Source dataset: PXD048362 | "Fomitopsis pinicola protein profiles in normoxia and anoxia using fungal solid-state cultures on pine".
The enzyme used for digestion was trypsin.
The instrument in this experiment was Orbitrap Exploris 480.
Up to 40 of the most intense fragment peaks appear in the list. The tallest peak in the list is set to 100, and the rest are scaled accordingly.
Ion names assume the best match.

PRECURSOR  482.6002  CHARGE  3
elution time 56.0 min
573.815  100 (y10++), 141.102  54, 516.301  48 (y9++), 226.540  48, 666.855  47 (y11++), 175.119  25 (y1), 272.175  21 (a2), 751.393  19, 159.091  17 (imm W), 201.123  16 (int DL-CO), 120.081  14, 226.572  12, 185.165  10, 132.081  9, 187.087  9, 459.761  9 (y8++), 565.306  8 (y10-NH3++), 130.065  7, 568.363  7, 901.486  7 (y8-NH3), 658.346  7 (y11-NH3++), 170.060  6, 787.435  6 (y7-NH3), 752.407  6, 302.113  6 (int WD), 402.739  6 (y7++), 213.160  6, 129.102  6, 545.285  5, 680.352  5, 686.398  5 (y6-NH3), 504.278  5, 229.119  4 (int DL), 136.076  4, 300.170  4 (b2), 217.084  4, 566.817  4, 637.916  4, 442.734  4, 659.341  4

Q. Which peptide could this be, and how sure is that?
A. LWDLNTGLTTRR, confident

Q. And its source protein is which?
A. Guanine nucleotide binding protein beta subunit (DAEQUDRAFT_723265, A0A165SJR9, Daedalea quercina), residues 88 to 99; number of other genes with the same peptide: 1.